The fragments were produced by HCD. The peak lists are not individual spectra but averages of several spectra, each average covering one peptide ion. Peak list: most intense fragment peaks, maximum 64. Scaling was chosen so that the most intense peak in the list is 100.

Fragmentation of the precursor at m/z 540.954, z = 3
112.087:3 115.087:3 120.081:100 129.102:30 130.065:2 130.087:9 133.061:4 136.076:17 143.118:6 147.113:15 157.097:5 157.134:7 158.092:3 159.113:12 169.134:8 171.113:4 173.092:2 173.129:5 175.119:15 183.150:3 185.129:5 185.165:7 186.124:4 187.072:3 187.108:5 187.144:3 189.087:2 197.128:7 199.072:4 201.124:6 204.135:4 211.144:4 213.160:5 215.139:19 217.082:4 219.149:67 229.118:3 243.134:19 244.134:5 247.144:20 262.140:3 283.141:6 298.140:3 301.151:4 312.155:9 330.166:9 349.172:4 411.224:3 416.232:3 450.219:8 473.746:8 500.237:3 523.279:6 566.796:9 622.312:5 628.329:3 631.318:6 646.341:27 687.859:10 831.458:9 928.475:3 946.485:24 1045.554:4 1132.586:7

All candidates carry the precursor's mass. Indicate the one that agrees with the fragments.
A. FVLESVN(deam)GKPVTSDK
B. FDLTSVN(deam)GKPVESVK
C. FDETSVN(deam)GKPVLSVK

A fits best.

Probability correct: 99%
Ions assigned: 120.081 is immonium F, 129.102 is y1-H2O+, 130.087 is y1-NH3+, 147.113 is y1+, 159.113 is int(SV-CO), 169.134 is int(PV-CO), 173.129 is int(VT-CO), 185.165 is int(VL-CO), 186.124 is int(GK), 187.108 is int(SV), 189.087 is int(TS), 197.128 is int(PV), 199.072 is int(ES-H2O), 201.124 is int(VT), 213.160 is int(VL), 215.139 is int(LE-CO), 217.082 is int(ES), 219.149 is a2+, 243.134 is int(LE), 244.134 is y2-H2O+, 247.144 is b2+, 262.140 is y2+, 301.151 is int(N(deam)GK), 312.155 is int(LES-H2O), 330.166 is int(LES), 349.172 is y3+, 416.232 is y8++, 450.219 is y4+, 473.746 is y9++, 500.237 is int(PVTSD), 523.279 is y10++, 566.796 is y11++, 622.312 is y12-H2O++, 628.329 is y6-H2O+, 631.318 is y12++, 646.341 is y6+, 687.859 is y13++, 831.458 is y8+, 928.475 is y9-H2O+, 946.485 is y9+, 1045.554 is y10+, 1132.586 is y11+